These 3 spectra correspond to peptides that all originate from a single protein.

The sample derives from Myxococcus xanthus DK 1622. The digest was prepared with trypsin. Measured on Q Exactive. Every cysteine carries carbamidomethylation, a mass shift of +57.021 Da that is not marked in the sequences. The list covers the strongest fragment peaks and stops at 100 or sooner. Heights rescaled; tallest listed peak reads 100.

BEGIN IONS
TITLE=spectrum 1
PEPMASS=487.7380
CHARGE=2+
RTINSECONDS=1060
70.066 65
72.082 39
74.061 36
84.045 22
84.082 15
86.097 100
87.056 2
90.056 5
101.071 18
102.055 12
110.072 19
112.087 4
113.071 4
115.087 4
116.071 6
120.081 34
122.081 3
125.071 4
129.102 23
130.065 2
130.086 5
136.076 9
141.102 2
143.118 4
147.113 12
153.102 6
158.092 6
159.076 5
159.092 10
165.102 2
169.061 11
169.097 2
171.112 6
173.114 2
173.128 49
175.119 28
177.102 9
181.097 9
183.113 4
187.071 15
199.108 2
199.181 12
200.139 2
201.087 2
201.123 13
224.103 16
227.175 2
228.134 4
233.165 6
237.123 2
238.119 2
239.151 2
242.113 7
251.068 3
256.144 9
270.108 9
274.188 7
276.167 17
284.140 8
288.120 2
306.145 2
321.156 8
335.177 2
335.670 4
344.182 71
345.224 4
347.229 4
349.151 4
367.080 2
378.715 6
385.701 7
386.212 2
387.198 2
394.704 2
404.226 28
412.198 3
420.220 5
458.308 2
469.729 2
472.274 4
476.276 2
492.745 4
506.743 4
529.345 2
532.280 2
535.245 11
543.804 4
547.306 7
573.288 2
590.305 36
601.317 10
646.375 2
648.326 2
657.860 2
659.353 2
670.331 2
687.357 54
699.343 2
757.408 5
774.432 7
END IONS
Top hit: EGTPWQTR
Confidence in the match: near certain
Other contenders: none found
Interpreted peaks: 175.119 = y1; 276.167 = y2; 404.226 = y3; 590.305 = y4; 687.357 = y5; 344.182 = y5(2+); 394.704 = y6(2+); 187.071 = b2; 288.120 = b3; 158.092 = y1-NH3; 386.212 = y3-H2O; 387.198 = y3-NH3; 670.331 = y5-NH3; 335.177 = y5-H2O(2+); 335.670 = y5-NH3(2+); 385.701 = y6-H2O(2+); 169.061 = b2-H2O; 270.108 = b3-H2O; 102.055 = a1; 159.076 = a2; 412.198 = int PWQ; 70.066 = immonium P; 74.061 = immonium T; 84.045 = immonium E-H2O; 101.071 = immonium Q; 112.087 = immonium R-NH3; 159.092 = immonium W

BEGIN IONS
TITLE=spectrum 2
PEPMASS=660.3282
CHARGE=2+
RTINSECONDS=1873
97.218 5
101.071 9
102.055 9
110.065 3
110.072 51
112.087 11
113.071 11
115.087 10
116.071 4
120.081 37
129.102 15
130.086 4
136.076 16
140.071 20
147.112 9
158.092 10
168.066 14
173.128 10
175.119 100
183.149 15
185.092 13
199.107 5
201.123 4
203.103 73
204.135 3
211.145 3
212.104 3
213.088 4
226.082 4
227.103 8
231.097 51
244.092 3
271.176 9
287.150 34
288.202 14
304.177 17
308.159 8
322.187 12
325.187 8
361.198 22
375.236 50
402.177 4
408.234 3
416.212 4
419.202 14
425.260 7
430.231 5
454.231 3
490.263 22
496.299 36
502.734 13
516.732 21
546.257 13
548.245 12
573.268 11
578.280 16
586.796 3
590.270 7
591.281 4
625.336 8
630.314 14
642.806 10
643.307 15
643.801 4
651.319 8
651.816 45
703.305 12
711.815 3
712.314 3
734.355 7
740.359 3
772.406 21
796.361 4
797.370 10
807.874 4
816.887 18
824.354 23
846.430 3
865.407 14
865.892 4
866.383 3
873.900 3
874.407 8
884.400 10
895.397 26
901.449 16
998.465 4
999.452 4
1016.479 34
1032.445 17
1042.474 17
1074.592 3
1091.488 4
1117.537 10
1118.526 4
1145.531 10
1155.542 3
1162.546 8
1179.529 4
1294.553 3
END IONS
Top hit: FRDEFEAHIR
Confidence in the match: near certain
Other contenders: none found
Interpreted peaks: 175.119 = y1; 288.202 = y2; 425.260 = y3; 496.299 = y4; 625.336 = y5; 772.406 = y6; 901.449 = y7; 1016.479 = y8; 586.796 = y9(2+); 304.177 = b2; 419.202 = b3; 548.245 = b4; 824.354 = b6; 895.397 = b7; 1032.445 = b8; 516.732 = b8(2+); 1145.531 = b9; 573.268 = b9(2+); 158.092 = y1-NH3; 271.176 = y2-NH3; 408.234 = y3-NH3; 998.465 = y8-H2O; 999.452 = y8-NH3; 1155.542 = y9-NH3; 578.280 = y9-NH3(2+); 287.150 = b2-NH3; 402.177 = b3-NH3; 796.361 = a6; 1117.537 = a9; 651.319 = precursor-H2O(2+); 651.816 = precursor-NH3(2+); 322.187 = int AHI; 102.055 = immonium E; 110.072 = immonium H; 112.087 = immonium R-NH3; 120.081 = immonium F

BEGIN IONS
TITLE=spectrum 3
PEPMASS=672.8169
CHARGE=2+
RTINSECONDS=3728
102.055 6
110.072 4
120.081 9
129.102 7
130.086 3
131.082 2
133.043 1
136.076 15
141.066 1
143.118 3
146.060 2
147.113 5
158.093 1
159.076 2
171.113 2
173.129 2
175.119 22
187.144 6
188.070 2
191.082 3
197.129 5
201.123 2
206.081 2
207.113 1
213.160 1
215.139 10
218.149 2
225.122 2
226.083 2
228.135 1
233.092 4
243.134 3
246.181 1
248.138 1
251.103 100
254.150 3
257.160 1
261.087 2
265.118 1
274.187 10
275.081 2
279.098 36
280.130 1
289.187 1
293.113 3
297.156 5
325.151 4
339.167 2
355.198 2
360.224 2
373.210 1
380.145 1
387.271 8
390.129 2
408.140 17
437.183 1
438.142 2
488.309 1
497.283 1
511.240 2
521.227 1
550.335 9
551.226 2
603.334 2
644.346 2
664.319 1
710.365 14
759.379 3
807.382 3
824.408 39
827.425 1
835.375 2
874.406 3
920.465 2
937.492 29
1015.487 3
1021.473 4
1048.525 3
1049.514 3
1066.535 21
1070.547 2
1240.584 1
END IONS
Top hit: DYELNCYLVR
Confidence in the match: near certain
Other contenders: none found
Interpreted peaks: 175.119 = y1; 274.187 = y2; 387.271 = y3; 550.335 = y4; 710.365 = y5; 824.408 = y6; 937.492 = y7; 1066.535 = y8; 279.098 = b2; 408.140 = b3; 521.227 = b4; 158.093 = y1-NH3; 257.160 = y2-NH3; 807.382 = y6-NH3; 920.465 = y7-NH3; 1048.525 = y8-H2O; 1049.514 = y8-NH3; 261.087 = b2-H2O; 390.129 = b3-H2O; 251.103 = a2; 380.145 = a3; 213.160 = int LV; 215.139 = int EL-CO; 225.122 = int EL-H2O; 228.135 = int LN; 243.134 = int EL; 265.118 = int YE-CO; 275.081 = int NC; 293.113 = int YE; 437.183 = int CYL; 438.142 = int NCY; 551.226 = int LNCY; 102.055 = immonium E; 133.043 = immonium C(cam); 136.076 = immonium Y
Probably mixed in: GTLTIEDTGIGMSHDELVK, charge 3, m/z 672.67; its peaks: 147.113 = y1; 159.076 = b2; 246.181 = y2; 373.210 = b4; 488.309 = y4; 603.334 = y5; 827.425 = y7; 1015.487 = y9

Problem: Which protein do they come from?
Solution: NADH-quinone oxidoreductase subunit F (MXAN_1085, Q1DDC8).

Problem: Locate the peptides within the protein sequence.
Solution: DYELNCYLVR (160-169), EGTPWQTR (357-364), FRDEFEAHIR (419-428).

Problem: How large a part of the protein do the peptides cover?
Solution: The peptides cover 28 of the 446 residues, i.e. 6%.